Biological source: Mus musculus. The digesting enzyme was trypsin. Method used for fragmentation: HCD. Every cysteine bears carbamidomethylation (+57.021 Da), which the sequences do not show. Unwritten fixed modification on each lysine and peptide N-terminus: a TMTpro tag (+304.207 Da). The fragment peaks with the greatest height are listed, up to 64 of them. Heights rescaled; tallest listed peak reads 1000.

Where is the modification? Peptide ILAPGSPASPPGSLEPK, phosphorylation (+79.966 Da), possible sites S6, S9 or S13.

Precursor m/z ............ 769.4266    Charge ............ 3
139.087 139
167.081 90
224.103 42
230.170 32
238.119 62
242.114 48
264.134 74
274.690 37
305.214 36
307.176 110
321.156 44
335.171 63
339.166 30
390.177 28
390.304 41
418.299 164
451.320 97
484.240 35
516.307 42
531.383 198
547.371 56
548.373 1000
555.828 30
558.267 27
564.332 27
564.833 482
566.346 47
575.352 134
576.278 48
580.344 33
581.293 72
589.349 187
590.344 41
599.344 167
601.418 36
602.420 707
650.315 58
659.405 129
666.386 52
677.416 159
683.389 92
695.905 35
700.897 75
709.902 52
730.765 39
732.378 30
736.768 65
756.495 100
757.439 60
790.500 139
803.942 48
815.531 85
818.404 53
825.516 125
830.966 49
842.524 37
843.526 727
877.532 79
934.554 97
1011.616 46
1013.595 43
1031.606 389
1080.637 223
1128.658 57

The signal assigned to y11^2+ at 732.378, b6 at 843.526 and b8 at 1011.616 is compatible with S9 and not with S6. Take y8^2+ at 564.833, y6 at 934.554 and y7 at 1031.606: this evidence fits S9 and not S13. With the modification at S9, the peptide reads ILAPGSPAS(ph)PPGSLEPK.

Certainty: near certain, 99%
Peaks accounted for: 548.373: y2 | 843.526: b6 | 602.420: b3 | 564.833: y8^2+ | 1031.606: y7 | 1080.637: b9-H3PO4 | 531.383: b2 | 599.344: y9-H3PO4^2+ | 418.299: b1 | 677.416: y3 | 790.500: y4 | 659.405: y3-H2O | 825.516: b6-H2O | 756.495: b5 | 934.554: y6 | 451.320: y1 | 683.389: y11-H3PO4^2+ | 815.531: a6 | 877.532: y5 | 581.293: internal PPGSLE | 736.768: prec-H3PO4^3+ | 1128.658: y8 | 242.114: internal PGS | 803.942: y14-H3PO4^2+ | 1011.616: b8 | 1013.595: y7-H2O | 516.307: y7^2+ | 224.103: internal PGS-H2O | 390.304: a1 | 274.690: y2^2+ | 305.214: cleaved tag | 484.240: internal PGSLE | 555.828: y8-H2O^2+ | 732.378: y11^2+ | 339.166: internal PGSP